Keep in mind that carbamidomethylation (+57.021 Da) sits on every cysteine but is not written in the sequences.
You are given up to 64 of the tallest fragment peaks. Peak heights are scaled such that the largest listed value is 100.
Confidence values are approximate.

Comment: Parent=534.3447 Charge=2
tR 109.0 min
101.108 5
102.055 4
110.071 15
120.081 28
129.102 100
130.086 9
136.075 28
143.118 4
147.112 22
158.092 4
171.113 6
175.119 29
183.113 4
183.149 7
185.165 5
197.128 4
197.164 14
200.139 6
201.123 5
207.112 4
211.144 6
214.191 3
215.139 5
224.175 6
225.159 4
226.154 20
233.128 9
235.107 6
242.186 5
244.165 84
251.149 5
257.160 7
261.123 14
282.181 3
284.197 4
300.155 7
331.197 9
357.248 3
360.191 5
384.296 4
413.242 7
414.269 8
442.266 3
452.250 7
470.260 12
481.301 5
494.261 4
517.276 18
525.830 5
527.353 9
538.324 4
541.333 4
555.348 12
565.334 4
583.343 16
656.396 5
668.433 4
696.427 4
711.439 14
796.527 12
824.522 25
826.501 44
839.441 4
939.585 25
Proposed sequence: KLGLELGLPK
Match probability: 99%
Next best: none
Modified residues: none | Bond coverage: 8 of 9 | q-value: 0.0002
What each peak is:
147.112  y1
244.165  y2
357.248  y3
414.269  y4
527.353  y5
656.396  y6
826.501  y8
939.585  y9
242.186  b2
541.333  b5
711.439  b7
824.522  b8
129.102  y1-18
130.086  y1-17
226.154  y2-18
224.175  b2-18
225.159  b2-17
282.181  b3-17
101.108  a1
214.191  a2
796.527  a8
525.830  p-17^2
284.197  internal-LGL
300.155  internal-GLE
413.242  internal-LGLE
102.055  imm(E)

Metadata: Sample details: organism: microbial mat metagenome (Epsilon- and Gammaproteobacteria); material: filamentous microbial biofilm; setting: shallow-water marine gas vent, about 3 m depth; extract: total protein, Laemmli buffer and urea, in-gel trypsin digest; method: label-free nanoLC-MS/MS, C18, Q Exactive HF, data-dependent acquisition. The peptides result from digestion with trypsin.